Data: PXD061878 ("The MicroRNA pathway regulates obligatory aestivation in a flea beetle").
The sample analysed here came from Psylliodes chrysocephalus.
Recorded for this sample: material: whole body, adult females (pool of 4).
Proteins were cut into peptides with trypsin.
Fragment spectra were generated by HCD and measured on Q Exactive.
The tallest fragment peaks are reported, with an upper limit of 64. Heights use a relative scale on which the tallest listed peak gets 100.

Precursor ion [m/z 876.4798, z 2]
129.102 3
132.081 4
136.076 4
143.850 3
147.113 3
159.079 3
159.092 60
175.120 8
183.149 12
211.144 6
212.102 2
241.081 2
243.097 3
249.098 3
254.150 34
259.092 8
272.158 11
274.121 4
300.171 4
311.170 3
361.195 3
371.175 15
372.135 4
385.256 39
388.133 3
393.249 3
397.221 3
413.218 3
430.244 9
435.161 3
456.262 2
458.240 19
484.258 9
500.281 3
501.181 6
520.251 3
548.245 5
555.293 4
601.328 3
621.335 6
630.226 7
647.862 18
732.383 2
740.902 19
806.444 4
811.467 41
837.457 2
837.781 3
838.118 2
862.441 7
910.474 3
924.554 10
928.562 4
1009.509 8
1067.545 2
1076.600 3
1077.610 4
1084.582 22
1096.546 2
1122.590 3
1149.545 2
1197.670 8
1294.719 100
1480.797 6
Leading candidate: ASIWPIC[Carbamidomethyl]LPLTDPLR (99%)
Chemical formula: C81H130N20O21S; Intensity explained: 78%; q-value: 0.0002; Measured neutral mass: 1750.945 Da; Residues the ladder does not order: A1-S2, P9-L10, P13-L14
Fragment matches:
b2+ 159.079
imm(W) 159.092
y1+ 175.120
internal PI-CO 183.149
internal PI 211.144
b3-H2O+ 254.150
b3+ 272.158
internal IC[Carbamidomethyl] 274.121
internal IW 300.171
internal PIC[Carbamidomethyl] 371.175
y3+ 385.256
internal IWP 397.221
a4+ 430.244
b4+ 458.240
internal SIWP 484.258
y4+ 500.281
b5+ 555.293
y5+ 601.328
y11++ 647.862
y12-NH3++ 732.383
y12++ 740.902
y7+ 811.467
y8+ 924.554
y9+ 1084.582
y10+ 1197.670
y11+ 1294.719
y12+ 1480.797